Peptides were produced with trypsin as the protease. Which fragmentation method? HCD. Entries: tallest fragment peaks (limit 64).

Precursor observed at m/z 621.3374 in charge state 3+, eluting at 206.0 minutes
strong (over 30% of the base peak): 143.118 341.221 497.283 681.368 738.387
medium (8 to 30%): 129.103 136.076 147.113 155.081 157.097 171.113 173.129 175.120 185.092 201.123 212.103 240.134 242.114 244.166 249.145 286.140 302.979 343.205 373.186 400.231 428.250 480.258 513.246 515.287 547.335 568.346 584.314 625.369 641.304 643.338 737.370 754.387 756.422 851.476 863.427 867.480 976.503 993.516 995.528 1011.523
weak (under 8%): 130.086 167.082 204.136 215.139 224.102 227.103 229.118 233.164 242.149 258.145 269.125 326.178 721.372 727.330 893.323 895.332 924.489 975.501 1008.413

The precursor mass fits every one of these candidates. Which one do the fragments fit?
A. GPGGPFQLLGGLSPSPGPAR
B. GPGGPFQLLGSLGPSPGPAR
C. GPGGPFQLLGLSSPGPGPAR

Answer: B
The matched b and y ions number 16 for A, 19 for B and 16 for C.

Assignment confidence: very high
Fragment annotation: 143.12 [int(LG-CO)] | 155.08 [b2] | 157.10 [int(PS-CO)] | 167.08 [int(PS-H2O)] | 171.11 [int(LG)] | 173.13 [int(SL-CO)] | 175.12 [y1] | 185.09 [int(PS)] | 201.12 [int(SL)] | 212.10 [b3] | 224.10 [int(GPS-H2O)] | 240.13 [int(LGS-H2O)] | 242.11 [int(GPS)] | 242.15 [int(QL)] | 249.15 [y5^2+] | 258.15 [int(LGS)] | 269.13 [b4] | 326.18 [y3-NH3] | 343.21 [y3] | 373.19 [int(PFQ)] | 400.23 [y4] | 480.26 [y5-NH3] | 497.28 [y5] | 513.25 [b6] | 584.31 [y6] | 641.30 [b7] | 681.37 [y7] | 737.37 [b8-NH3] | 738.39 [y8] | 754.39 [b8] | 851.48 [y9] | 867.48 [b9] | 924.49 [b10] | 993.52 [b11-H2O] | 995.53 [y11] | 1011.52 [b11]